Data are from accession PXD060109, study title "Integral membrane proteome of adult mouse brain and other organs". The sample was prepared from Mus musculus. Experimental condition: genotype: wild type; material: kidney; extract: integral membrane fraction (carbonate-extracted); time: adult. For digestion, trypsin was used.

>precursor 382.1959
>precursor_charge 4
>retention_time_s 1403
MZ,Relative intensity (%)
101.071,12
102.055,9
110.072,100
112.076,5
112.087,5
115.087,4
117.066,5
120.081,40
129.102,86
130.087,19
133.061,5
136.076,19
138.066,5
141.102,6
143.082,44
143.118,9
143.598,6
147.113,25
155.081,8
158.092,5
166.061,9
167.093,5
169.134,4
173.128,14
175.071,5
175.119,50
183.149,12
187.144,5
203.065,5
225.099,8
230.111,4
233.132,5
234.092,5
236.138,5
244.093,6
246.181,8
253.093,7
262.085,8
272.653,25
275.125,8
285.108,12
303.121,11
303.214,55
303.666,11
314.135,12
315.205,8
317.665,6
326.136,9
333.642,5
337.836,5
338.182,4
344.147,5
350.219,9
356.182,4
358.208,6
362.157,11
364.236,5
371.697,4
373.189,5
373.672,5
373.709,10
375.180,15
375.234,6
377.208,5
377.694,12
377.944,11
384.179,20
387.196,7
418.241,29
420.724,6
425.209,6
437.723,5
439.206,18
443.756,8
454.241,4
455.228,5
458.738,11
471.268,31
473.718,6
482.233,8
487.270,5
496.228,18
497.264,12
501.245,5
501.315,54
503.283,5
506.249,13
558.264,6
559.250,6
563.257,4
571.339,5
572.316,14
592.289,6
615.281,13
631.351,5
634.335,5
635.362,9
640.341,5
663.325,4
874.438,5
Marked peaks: y1 (175.119), y2 (303.214), y3 (418.241), y5 (631.351), y7 (874.438), y7^2+ (437.723), y8^2+ (506.249), y8^3+ (337.836), y11^3+ (454.241), b1 (166.061), b2 (303.121), b6^2+ (384.179), y1-17 (158.092), y2-17^2+ (143.598), y6-17^2+ (371.697), b2-18 (285.108), b4-18 (497.264), b5-18^2+ (317.665), b6-18^2+ (375.180), b7-18^2+ (439.206), b8-18^2+ (496.228), a1 (138.066), a2 (275.125), prec-18^4+ (377.694), int(HVL) (350.219), immonium Q (101.071), immonium H (110.072), immonium R-17 (112.087), prec-18^4+ isotope (377.944)
Top candidate: [Formyl]-HHVLHDQNVDKR
Estimated confidence: probable
Mods: formylation on the N-terminus
Formula: C64H100N24O20
Intensity explained: 38%
Backbone bonds with an ion: 9 of 11
Source protein: 2-oxoglutarate dehydrogenase complex component E1 (Ogdh, Q60597)
Precursor neutral mass: 1524.754 Da